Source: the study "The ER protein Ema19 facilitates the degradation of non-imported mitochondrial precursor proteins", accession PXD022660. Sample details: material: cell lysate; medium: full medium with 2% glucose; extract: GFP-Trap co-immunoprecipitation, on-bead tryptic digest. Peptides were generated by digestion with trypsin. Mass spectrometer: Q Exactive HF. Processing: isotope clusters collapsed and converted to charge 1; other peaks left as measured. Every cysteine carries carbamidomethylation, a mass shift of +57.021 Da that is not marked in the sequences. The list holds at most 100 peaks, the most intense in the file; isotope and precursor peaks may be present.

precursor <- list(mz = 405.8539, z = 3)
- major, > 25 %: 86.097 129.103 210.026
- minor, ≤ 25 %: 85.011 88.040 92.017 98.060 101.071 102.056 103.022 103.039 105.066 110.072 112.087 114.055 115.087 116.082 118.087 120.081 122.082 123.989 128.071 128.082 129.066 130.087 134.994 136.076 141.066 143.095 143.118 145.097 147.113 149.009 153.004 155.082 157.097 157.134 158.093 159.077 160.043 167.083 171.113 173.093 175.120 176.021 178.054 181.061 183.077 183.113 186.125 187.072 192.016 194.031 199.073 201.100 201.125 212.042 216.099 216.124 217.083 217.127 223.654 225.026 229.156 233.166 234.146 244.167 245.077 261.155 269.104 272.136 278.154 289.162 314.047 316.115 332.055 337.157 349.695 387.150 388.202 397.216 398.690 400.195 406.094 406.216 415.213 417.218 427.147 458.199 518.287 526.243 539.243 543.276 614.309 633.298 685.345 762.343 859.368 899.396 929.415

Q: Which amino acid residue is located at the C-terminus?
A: Lysine, i.e. K.

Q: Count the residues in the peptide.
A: The peptide is 11 residues long.

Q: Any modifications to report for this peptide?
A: The answer is no.

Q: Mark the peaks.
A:
| m/z | ion |
|---|---|
| 88.040 | Imm-D |
| 101.071 | Imm-Q |
| 102.056 | Imm-E |
| 110.072 | Imm-H |
| 129.103 | y1-H2O |
| 130.087 | y1-NH3 |
| 147.113 | y1 |
| 199.073 | b2-NH3 |
| 216.099 | b2 |
| 278.154 | y2 |
| 398.690 | y7-H2O(2+) |
| 415.213 | y3 |
| 526.243 | y4-NH3 |
| 543.276 | y4 |
| 614.309 | y5 |
| 685.345 | y6 |
| 929.415 | y8 |

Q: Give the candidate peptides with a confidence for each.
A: SQADEAAQHMK [very strong]

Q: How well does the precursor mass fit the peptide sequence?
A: The theoretical m/z is 405.8523, which gives an error of +4.0 ppm.

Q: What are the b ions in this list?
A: b2.

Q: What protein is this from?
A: SAGA complex/transcription factor TFIID complex subunit TAF6 (TAF6, P53040, Saccharomyces cerevisiae), residues 238 to 248.

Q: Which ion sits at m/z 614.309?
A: The m/z 614.309 peak is y5, meaning the last 5 residues (AQHMK), charge 1+.